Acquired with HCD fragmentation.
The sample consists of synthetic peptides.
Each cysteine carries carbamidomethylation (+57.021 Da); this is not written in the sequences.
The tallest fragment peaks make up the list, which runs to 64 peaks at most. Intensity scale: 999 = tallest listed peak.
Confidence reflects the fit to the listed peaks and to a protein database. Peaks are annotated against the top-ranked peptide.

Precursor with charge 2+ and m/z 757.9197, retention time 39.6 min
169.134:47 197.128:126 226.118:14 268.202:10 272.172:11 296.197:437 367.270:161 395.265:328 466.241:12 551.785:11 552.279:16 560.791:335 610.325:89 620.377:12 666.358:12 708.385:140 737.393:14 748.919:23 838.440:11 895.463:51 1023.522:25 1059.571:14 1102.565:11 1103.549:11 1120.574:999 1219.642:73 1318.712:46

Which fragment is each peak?
a2	169.134
b2	197.128
internal PQ	226.118
a3	268.202
b3	296.197
a4	367.270
b4	395.265
y4	466.241
y11-H2O++	551.785
y11-NH3++	552.279
y11++	560.791
y12++	610.325
b6	620.377
y6	666.358
y14++	708.385
y7	737.393
parent-H2O++	748.919
y8	838.440
y9	895.463
y10	1023.522
y11-H2O	1102.565
y11-NH3	1103.549
y11	1120.574
y12	1219.642
y13	1318.712

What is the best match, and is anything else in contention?
VPVVPQGTASLGFSR, almost certain

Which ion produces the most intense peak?
m/z 1120.574 is y11: the last 11 residues (PQGTASLGFSR), charge 1+.